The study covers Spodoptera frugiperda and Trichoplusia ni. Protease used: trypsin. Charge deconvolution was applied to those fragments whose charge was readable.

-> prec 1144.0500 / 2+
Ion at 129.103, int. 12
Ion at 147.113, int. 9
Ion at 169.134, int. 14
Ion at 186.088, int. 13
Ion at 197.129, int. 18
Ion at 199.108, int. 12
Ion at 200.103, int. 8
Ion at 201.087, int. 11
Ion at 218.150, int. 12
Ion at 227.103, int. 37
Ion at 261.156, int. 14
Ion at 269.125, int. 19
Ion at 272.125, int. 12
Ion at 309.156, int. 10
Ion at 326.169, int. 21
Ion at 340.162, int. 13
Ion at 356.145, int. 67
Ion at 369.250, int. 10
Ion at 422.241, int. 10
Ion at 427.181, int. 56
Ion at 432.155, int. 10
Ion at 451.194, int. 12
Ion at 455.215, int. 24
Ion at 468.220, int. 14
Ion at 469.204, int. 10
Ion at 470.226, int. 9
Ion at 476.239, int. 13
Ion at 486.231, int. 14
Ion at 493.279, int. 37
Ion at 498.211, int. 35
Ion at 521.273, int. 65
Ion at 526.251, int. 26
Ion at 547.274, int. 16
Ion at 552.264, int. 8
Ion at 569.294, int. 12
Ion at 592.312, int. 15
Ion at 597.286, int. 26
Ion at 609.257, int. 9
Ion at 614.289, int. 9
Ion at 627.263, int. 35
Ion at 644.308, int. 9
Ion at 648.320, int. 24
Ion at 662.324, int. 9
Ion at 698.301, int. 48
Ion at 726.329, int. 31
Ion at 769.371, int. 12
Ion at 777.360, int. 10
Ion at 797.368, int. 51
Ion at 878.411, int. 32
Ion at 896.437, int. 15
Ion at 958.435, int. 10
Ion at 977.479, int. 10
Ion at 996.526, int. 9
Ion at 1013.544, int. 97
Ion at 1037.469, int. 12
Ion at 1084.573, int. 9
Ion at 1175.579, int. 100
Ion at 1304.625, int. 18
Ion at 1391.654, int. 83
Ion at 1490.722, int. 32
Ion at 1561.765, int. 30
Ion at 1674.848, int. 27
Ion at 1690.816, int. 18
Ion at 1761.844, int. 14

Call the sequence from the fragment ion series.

A neutral mass of 2286.085 Da follows from the precursor at m/z 1144.0500 with charge 2+.

With water plus a proton (19.018) as the starting point, the y ladder from the C-terminus reads:
y1 147.113: +128.095 = K
y2 218.150: +71.037 = A
y4 476.239: +258.089 = maybe E + E
y5 547.274: +71.035 = A
y6 648.320: +101.046 = T
y7 777.360: +129.040 = E
y8 878.411: +101.051 = T
y9 977.479: +99.068 = V
y11 1175.579: +198.100 = a gap that could be P + T
y12 1304.625: +129.046 = E
y13 1391.654: +87.029 = S
y14 1490.722: +99.068 = V
y15 1561.765: +71.043 = A
y16 1690.816: +129.051 = E
y17 1761.844: +71.028 = A
Whole peptide (MH+) minus the last y ion: 525.25 = residues not identified by this step

With a proton (1.007) as the starting point, the b ladder from the N-terminus reads:
b2 197.129: +196.122 = a gap that could be P + V
b3 326.169: +129.040 = E
b4 455.215: +129.046 = E
b5 526.251: +71.036 = A
b6 597.286: +71.035 = A
b7 726.329: +129.043 = E
b8 797.368: +71.039 = A
b9 896.437: +99.069 = V

Combined: [196.122]EEAAEAVSE[198.100]VTETA[258.089]AK. These steps give only the mass of each gap.

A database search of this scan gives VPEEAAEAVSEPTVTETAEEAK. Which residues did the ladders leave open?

- VP: calculated 196.121, observed 196.122
- PT: calculated 198.100, observed 198.100
- EE: calculated 258.085, observed 258.089
The peptide's calculated mass is 2286.075 Da.

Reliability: confident
Assigned peaks: 129.103: y1-H2O, 147.113: y1, 169.134: a2, 197.129: b2, 199.108: int. PT, 201.087: int. EA, 218.150: y2, 227.103: int. PE, 272.125: int. EAA, 326.169: b3, 356.145: int. PEE, 427.181: int. PEEA, 455.215: b4, 476.239: y4, 526.251: b5, 547.274: y5, 569.294: a6, 597.286: b6, 627.263: int. PEEAAE, 644.308: y12-NH3++, 648.320: y6, 726.329: b7, 769.371: a8, 777.360: y7, 797.368: b8, 878.411: y8, 896.437: b9, 977.479: y9, 1037.469: y20-NH3++, 1175.579: y11, 1304.625: y12, 1391.654: y13, 1490.722: y14, 1561.765: y15, 1690.816: y16, 1761.844: y17